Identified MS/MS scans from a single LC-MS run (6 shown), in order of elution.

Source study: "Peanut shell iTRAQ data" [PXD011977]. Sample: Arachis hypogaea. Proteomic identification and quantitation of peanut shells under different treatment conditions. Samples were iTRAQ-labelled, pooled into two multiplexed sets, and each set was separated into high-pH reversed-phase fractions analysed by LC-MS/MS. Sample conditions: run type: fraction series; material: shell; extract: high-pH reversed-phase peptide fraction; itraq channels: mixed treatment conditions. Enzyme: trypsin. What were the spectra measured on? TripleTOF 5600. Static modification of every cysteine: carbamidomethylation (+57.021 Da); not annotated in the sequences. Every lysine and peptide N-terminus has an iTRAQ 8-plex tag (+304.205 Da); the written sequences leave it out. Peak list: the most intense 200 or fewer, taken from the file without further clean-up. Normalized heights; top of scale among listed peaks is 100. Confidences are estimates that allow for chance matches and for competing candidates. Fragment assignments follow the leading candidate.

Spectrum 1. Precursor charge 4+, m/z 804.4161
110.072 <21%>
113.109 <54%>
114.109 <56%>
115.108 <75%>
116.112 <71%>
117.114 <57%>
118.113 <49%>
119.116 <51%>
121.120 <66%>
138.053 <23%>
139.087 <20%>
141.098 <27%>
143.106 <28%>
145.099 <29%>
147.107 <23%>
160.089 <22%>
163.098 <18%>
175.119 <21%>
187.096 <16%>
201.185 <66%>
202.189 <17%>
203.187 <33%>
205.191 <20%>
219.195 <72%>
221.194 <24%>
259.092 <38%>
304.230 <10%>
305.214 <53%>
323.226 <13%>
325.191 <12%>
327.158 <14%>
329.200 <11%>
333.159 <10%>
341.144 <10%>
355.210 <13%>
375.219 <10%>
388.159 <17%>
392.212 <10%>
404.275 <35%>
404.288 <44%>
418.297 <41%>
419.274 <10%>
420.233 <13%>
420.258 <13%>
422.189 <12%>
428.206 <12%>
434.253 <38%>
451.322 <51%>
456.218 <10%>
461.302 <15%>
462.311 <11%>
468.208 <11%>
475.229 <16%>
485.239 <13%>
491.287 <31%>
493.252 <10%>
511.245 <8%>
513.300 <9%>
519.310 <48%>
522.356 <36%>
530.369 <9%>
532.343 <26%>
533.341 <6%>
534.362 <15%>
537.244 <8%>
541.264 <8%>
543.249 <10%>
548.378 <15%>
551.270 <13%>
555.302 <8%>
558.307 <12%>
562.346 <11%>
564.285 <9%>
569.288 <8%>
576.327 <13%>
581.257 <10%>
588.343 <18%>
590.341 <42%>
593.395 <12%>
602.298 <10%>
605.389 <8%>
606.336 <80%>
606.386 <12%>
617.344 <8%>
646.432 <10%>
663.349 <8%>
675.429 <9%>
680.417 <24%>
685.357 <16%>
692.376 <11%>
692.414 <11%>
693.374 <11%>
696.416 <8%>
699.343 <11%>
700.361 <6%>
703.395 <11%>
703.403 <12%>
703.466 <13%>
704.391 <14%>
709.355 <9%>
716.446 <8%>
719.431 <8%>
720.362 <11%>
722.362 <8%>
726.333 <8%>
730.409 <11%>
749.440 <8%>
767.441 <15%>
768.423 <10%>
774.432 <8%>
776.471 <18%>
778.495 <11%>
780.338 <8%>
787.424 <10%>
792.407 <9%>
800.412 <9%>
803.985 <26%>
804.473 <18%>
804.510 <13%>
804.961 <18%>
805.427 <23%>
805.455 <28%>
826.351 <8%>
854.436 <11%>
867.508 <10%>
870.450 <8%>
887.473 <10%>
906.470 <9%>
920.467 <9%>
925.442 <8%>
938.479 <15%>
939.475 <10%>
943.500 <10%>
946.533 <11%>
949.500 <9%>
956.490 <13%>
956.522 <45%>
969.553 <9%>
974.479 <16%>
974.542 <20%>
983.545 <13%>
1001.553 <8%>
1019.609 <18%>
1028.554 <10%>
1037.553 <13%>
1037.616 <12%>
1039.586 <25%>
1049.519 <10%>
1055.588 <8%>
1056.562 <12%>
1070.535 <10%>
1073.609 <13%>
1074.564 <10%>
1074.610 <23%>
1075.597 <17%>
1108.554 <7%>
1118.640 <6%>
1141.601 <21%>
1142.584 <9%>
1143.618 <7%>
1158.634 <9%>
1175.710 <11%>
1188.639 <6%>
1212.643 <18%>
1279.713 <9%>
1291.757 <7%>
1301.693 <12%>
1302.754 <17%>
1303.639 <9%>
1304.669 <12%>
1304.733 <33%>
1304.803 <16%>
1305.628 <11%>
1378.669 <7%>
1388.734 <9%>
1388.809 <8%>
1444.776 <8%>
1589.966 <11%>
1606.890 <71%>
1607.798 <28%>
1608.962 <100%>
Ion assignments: 451.322 (y1), 522.356 (y2), 593.395 (y3), 680.417 (y4), 983.545 (y7), 1141.601 (y9), 1212.643 (y10), 404.275 (b1), 519.310 (b2), 606.336 (b3), 703.395 (b4), 887.473 (b6), 749.440 (y5-H2O), 956.490 (b7-H2O), 305.214 (intact tag), 113.109 (reporter ion), 114.109 (reporter ion), 115.108 (reporter ion), 116.112 (reporter ion), 117.114 (reporter ion), 118.113 (reporter ion), 119.116 (reporter ion), 121.120 (reporter ion)
Proposed peptides:
- VDSPPSSVSTNGISSPSVAASSESSAAK | highly likely
Modifications: only the fixed ones | Theoretical neutral mass: 3213.6462 Da | Measured neutral mass: 3213.635 Da | Residues whose order the peaks leave open: P5-S6, S7-V18, A20-S21, S22-S24

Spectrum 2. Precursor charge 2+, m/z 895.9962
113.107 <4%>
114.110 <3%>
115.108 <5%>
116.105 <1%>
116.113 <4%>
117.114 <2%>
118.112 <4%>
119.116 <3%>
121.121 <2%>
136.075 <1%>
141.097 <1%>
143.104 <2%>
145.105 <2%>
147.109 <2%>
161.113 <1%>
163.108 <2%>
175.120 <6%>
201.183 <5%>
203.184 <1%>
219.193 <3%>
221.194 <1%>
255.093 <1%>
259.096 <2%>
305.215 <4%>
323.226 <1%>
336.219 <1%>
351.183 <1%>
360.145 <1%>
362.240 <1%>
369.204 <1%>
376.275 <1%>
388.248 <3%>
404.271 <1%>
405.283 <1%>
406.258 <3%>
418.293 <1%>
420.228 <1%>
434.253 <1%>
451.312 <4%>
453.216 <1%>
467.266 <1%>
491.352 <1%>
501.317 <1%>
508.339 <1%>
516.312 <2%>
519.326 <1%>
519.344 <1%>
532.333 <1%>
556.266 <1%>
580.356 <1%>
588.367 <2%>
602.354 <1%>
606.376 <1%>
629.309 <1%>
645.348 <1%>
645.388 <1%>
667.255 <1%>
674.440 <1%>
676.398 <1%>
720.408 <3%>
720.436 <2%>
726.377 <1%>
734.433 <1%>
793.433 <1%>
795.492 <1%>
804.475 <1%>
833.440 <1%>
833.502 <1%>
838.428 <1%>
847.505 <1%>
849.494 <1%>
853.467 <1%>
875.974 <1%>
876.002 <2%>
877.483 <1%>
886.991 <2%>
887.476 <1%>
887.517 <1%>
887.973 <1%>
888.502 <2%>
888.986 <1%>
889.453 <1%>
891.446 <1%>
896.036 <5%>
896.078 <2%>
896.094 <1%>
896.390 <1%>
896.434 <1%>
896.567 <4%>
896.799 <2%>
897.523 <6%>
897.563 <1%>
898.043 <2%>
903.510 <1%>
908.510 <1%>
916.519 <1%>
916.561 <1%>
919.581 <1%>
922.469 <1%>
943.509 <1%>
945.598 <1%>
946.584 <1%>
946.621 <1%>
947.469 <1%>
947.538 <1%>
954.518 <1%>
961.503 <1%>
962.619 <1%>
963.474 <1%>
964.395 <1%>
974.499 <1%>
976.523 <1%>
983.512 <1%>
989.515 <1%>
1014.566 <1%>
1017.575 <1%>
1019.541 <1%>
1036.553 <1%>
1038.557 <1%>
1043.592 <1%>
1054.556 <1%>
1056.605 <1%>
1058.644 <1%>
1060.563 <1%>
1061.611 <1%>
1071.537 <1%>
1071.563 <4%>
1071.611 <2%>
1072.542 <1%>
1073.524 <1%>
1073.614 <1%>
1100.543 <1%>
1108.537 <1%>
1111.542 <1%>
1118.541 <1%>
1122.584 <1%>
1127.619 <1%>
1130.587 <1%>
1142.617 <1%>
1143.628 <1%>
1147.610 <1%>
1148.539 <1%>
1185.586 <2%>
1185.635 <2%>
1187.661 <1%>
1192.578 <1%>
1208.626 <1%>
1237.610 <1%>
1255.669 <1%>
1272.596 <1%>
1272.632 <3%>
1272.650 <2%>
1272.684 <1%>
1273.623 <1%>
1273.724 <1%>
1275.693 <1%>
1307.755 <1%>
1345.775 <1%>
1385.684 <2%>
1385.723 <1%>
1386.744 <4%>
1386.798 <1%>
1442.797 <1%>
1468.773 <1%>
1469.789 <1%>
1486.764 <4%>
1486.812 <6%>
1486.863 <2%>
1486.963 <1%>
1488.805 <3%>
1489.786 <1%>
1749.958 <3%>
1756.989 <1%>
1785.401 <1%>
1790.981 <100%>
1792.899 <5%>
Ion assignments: 175.120 (y1), 516.312 (y4), 645.348 (y5), 974.499 (y8), 1071.563 (y9), 1185.635 (y10), 1272.650 (y11), 1385.723 (y12), 406.258 (b1), 519.344 (b2), 606.376 (b3), 720.408 (b4), 1017.575 (b7), 1275.693 (b9), 1054.556 (y9-NH3), 588.367 (b3-H2O), 491.352 (a2), 886.991 (precursor-H2O++), 887.476 (precursor-NH3++), 1790.981 (precursor), 113.107 (reporter ion), 114.110 (reporter ion), 115.108 (reporter ion), 116.105 (reporter ion), 116.113 (reporter ion), 117.114 (reporter ion), 118.112 (reporter ion), 119.116 (reporter ion), 121.121 (reporter ion), 887.973 (precursor-NH3++ isotope)
Proposed peptides:
- TISNPVTEEIIDR | highly likely
Modifications: only the fixed ones | Theoretical neutral mass: 1789.9728 Da | Species: Arachis hypogaea | Measured neutral mass: 1789.978 Da | Residues whose order the peaks leave open: V6-T7, I10-D12

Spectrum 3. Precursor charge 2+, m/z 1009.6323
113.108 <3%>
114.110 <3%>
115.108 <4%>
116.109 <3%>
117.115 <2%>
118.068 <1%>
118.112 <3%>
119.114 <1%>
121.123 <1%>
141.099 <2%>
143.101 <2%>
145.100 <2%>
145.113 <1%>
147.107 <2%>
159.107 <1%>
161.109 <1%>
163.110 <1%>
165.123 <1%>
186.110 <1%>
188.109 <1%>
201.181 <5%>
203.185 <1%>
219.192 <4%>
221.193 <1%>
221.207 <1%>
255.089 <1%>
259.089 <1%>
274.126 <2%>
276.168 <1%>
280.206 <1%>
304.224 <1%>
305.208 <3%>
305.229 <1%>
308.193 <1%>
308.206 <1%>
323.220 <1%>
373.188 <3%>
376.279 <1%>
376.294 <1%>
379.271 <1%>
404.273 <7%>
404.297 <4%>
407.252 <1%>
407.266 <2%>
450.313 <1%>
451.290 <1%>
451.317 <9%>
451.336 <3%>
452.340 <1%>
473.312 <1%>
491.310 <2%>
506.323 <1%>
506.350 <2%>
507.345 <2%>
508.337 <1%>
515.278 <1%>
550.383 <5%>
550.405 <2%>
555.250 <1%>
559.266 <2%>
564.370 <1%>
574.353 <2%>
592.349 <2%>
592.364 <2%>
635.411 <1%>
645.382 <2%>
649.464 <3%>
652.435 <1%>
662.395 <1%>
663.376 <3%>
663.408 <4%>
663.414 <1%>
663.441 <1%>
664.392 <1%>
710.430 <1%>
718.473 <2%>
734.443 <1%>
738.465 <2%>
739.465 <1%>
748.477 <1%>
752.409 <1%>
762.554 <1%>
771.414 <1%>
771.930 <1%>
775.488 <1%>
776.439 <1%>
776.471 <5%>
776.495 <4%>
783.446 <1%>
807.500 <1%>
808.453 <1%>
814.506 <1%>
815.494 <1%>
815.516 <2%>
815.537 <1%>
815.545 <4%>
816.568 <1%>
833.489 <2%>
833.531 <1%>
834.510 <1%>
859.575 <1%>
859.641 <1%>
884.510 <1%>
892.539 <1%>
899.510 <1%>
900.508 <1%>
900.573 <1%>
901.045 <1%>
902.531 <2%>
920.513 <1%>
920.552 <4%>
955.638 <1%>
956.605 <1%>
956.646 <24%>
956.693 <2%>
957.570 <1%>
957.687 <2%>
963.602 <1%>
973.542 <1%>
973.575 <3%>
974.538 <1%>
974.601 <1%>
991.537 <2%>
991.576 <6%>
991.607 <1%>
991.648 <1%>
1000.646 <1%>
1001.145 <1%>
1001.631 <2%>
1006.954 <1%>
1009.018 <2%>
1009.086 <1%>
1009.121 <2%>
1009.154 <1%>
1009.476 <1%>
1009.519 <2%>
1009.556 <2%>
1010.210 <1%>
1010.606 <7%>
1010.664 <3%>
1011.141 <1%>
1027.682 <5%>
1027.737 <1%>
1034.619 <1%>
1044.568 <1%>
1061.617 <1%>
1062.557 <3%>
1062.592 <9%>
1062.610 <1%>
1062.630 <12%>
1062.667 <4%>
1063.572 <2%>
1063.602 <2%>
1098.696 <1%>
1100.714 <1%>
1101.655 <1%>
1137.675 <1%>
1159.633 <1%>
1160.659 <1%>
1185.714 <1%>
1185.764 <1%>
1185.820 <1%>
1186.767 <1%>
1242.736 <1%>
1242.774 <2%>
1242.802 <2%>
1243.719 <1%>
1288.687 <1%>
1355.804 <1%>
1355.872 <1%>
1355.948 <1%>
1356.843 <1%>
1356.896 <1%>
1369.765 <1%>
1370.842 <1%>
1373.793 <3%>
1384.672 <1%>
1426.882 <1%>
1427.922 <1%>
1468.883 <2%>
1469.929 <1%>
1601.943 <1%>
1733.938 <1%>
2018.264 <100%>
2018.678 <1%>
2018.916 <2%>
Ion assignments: 451.317 (y1), 550.383 (y2), 649.464 (y3), 762.554 (y4), 956.646 (y6), 1027.682 (y7), 1185.764 (y9), 1242.774 (y10), 1355.872 (y11), 1426.882 (y12), 491.310 (b2), 592.364 (b3), 663.408 (b4), 776.471 (b5), 833.489 (b6), 920.552 (b7), 991.576 (b8), 1062.592 (b9), 1468.883 (b13), 473.312 (b2-H2O), 574.353 (b3-H2O), 645.382 (b4-H2O), 815.494 (b6-H2O), 902.531 (b7-H2O), 973.575 (b8-H2O), 376.294 (a1), 564.370 (a3), 892.539 (a7), 1034.619 (a9), 407.266 (int PPLV), 113.108 (reporter ion), 114.110 (reporter ion), 115.108 (reporter ion), 116.109 (reporter ion), 117.115 (reporter ion), 118.112 (reporter ion), 119.114 (reporter ion), 121.123 (reporter ion), 1186.767 (y9 isotope)
Proposed peptides:
- VSTALGSAAPPLVVK | almost certain
Modifications: only the fixed ones | Theoretical neutral mass: 2017.2397 Da | Measured neutral mass: 2017.250 Da | Residues whose order the peaks leave open: V1-S2

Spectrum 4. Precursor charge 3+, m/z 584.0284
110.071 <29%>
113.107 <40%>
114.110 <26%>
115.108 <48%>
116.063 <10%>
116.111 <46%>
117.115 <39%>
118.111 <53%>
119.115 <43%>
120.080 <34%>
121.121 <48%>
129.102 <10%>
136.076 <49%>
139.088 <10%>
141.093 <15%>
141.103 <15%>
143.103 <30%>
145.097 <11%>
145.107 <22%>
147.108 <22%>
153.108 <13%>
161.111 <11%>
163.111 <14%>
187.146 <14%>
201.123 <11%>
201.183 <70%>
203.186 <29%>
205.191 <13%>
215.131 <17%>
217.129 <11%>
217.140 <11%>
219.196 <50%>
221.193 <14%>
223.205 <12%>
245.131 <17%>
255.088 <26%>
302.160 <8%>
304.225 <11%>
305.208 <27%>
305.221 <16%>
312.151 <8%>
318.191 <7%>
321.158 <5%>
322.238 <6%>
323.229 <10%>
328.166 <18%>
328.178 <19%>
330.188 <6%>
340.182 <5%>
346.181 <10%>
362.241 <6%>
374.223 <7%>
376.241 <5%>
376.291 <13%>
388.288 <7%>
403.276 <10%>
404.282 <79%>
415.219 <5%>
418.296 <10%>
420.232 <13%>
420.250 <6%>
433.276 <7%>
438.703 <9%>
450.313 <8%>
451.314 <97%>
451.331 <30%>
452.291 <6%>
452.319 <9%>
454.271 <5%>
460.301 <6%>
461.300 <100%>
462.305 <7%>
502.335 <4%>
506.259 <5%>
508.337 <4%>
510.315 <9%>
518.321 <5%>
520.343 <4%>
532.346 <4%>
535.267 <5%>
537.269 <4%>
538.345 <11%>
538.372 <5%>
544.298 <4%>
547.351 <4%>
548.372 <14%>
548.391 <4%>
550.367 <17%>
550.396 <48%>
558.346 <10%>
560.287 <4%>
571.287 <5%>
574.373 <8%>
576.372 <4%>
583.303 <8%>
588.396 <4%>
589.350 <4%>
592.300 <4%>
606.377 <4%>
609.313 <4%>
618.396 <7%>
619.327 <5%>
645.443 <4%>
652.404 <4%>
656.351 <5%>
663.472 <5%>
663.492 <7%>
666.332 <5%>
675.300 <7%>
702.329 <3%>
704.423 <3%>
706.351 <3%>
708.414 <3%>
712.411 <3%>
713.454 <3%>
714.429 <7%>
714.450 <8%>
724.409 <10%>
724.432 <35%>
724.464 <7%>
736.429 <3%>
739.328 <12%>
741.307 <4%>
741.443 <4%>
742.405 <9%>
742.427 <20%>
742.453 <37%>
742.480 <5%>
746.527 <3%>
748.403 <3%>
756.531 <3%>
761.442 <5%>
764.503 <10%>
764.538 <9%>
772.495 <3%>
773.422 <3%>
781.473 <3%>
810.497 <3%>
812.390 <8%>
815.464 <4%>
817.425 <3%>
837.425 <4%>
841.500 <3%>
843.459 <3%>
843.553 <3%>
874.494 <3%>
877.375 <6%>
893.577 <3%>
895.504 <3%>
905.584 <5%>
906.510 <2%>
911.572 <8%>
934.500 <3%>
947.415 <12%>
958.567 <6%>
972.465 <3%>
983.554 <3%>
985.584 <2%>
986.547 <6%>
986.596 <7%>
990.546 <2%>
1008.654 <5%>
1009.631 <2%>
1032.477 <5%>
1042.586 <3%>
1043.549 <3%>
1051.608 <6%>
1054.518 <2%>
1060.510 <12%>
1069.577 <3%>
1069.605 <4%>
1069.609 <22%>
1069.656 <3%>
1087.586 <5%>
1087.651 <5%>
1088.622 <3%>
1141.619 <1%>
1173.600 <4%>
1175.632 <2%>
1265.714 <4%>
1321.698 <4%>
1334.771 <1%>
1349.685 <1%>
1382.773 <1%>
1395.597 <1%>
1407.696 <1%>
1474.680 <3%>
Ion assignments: 451.314 (y1), 550.396 (y2), 663.472 (y3), 764.503 (y4), 911.572 (y5), 1008.654 (y6), 404.282 (b1), 461.300 (b2), 558.346 (b3), 742.427 (b5), 986.547 (b7), 1087.586 (b8), 893.577 (y5-H2O), 724.432 (b5-H2O), 1069.609 (b8-H2O), 376.291 (a1), 305.208 (intact tag), 113.107 (reporter ion), 114.110 (reporter ion), 115.108 (reporter ion), 116.111 (reporter ion), 117.115 (reporter ion), 118.111 (reporter ion), 119.115 (reporter ion), 121.121 (reporter ion), 452.319 (y1 isotope), 462.305 (b2 isotope)
Proposed peptides:
- VGPPSPFTIVK | almost certain
Modifications: only the fixed ones | Theoretical neutral mass: 1749.0650 Da | Measured neutral mass: 1749.063 Da | Residues whose order the peaks leave open: P4-S5

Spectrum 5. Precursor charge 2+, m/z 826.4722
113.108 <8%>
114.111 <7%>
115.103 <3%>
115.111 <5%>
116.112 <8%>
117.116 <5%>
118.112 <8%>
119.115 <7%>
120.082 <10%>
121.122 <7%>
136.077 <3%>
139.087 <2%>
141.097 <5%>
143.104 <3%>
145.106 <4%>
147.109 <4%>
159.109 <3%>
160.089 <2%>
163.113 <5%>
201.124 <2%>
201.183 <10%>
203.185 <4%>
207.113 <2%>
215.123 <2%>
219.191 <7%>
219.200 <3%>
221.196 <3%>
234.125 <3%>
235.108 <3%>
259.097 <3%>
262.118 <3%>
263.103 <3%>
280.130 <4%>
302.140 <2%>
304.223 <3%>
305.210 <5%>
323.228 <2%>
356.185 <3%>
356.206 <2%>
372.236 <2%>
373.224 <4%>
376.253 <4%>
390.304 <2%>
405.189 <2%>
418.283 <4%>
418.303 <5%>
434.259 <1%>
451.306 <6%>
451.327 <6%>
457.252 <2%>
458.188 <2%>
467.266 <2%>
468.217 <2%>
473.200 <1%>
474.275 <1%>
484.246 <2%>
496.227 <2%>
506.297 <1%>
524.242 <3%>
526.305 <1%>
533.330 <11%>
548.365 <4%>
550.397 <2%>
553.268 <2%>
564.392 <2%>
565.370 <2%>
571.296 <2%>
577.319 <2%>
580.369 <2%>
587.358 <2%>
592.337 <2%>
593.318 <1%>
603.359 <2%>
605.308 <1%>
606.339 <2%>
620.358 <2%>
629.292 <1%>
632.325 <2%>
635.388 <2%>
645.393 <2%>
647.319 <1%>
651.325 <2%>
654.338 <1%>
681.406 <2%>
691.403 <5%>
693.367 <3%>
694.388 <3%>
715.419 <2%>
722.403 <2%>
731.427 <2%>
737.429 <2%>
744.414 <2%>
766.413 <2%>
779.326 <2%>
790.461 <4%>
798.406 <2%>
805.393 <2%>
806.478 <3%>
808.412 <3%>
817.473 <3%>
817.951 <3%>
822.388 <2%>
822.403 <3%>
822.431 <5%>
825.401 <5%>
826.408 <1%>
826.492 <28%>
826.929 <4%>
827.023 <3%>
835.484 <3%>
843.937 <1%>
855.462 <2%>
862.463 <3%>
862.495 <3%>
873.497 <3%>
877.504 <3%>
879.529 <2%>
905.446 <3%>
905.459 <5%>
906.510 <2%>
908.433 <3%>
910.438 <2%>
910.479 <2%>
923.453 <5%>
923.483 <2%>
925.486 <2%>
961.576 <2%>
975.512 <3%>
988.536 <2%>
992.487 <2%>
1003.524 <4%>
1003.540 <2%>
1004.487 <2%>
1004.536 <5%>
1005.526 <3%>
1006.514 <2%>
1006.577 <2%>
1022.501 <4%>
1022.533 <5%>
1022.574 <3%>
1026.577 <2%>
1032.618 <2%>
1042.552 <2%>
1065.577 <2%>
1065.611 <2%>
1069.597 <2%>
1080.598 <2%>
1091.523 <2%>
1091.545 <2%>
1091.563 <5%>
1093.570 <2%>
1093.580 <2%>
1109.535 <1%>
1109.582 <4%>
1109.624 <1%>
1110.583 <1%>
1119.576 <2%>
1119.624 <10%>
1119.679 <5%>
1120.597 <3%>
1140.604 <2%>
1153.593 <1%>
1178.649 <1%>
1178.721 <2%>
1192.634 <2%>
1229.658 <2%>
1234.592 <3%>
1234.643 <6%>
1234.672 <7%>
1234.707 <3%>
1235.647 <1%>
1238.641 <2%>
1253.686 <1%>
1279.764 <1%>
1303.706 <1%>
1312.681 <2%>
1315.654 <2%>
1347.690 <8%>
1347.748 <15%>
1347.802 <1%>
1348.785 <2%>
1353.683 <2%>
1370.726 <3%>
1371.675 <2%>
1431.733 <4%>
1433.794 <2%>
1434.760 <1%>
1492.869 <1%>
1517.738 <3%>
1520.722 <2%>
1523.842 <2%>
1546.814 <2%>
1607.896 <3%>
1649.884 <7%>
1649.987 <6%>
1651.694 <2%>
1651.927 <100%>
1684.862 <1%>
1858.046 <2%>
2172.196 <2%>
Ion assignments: 373.224 (y3), 474.275 (y4), 587.358 (y5), 715.419 (y6), 862.463 (y7), 1119.624 (y10), 1234.643 (y11), 418.303 (b1), 533.330 (b2), 620.358 (b3), 691.403 (b4), 790.461 (b5), 1065.577 (b7), 457.252 (y4-NH3), 390.304 (a1), 817.473 (precursor-H2O++), 817.951 (precursor-NH3++), 113.108 (reporter ion), 114.111 (reporter ion), 115.103 (reporter ion), 115.111 (reporter ion), 116.112 (reporter ion), 117.116 (reporter ion), 118.112 (reporter ion), 119.115 (reporter ion), 121.122 (reporter ion), 1235.647 (y11 isotope)
Proposed peptides:
- LDSAVFQLTPTR | highly likely
Modifications: only the fixed ones | Theoretical neutral mass: 1650.9248 Da | Measured neutral mass: 1650.930 Da | Residues whose order the peaks leave open: P10-R12

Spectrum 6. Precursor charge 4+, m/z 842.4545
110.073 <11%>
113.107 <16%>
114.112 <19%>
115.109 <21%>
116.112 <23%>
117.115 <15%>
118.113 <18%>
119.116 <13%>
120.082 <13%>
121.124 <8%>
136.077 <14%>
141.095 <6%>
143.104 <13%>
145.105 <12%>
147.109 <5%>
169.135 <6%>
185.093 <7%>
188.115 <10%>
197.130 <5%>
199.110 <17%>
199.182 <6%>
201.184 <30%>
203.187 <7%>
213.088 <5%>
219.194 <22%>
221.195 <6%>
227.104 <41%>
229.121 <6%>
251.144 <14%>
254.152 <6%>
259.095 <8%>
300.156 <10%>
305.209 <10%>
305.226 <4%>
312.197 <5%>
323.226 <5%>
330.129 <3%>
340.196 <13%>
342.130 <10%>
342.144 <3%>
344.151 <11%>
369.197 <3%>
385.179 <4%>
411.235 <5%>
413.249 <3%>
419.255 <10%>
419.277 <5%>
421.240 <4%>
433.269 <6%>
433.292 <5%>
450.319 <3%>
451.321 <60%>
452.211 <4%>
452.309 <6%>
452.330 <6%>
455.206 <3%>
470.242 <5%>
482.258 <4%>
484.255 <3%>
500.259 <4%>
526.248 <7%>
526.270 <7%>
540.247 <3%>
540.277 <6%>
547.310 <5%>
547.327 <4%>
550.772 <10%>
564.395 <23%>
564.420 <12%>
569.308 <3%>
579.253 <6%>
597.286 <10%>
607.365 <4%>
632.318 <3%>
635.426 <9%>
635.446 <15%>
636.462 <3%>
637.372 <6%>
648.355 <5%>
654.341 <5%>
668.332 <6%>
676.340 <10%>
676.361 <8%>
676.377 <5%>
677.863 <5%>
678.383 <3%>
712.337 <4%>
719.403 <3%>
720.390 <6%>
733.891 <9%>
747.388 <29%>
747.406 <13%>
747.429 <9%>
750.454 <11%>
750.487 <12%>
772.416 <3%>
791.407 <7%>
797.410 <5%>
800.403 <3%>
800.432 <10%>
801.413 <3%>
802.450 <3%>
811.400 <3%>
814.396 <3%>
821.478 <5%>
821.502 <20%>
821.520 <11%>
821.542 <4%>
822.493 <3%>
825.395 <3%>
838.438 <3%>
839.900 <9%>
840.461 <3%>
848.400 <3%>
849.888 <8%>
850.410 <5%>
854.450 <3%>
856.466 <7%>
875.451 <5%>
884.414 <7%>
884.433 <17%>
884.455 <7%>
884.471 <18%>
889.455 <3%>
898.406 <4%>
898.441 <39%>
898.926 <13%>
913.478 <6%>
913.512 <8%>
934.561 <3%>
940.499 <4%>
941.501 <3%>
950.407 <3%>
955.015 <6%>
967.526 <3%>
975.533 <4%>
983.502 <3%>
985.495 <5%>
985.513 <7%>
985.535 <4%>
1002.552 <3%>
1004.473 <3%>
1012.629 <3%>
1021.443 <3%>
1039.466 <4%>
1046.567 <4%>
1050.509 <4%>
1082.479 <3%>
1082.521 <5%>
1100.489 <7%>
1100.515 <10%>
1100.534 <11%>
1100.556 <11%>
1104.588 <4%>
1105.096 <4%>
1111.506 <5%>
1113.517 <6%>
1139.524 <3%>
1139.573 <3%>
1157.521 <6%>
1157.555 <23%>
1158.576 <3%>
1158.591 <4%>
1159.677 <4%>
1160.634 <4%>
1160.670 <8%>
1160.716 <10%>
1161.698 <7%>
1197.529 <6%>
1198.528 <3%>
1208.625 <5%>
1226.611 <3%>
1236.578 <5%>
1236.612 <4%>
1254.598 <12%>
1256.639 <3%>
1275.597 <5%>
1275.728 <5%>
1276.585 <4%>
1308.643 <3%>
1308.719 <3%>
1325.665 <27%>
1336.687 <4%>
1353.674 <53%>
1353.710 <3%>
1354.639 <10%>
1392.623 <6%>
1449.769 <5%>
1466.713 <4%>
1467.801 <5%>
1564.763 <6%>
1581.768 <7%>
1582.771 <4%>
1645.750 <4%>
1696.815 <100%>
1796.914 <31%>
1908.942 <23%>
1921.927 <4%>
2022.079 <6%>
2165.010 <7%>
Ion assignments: 451.321 (y1), 564.395 (y2), 635.446 (y3), 750.454 (y4), 821.502 (y5), 1160.670 (y8), 1275.728 (y9), 983.502 (y25+++), 419.255 (b1), 547.310 (b2), 676.361 (b3), 747.388 (b4), 884.455 (b5), 985.495 (b6), 848.400 (b13++), 1046.567 (b17++), 484.255 (b6-H2O++), 1082.521 (b7-NH3), 1139.524 (b8-NH3), 1236.578 (b9-NH3), 668.332 (b10-NH3++), 839.900 (b13-NH3++), 1449.769 (b25-H2O++), 648.355 (a3), 719.403 (a4), 110.073 (Imm-H), 113.107 (reporter ion), 114.112 (reporter ion), 115.109 (reporter ion), 116.112 (reporter ion), 117.115 (reporter ion), 118.113 (reporter ion), 119.116 (reporter ion)
Proposed peptides:
- NQEAHTNGPVLDDVLLADPEIADAIK | highly likely
Modifications: only the fixed ones | Theoretical neutral mass: 3365.7928 Da | Measured neutral mass: 3365.789 Da | Residues whose order the peaks leave open: N7-D13, V14-A17, P19-I21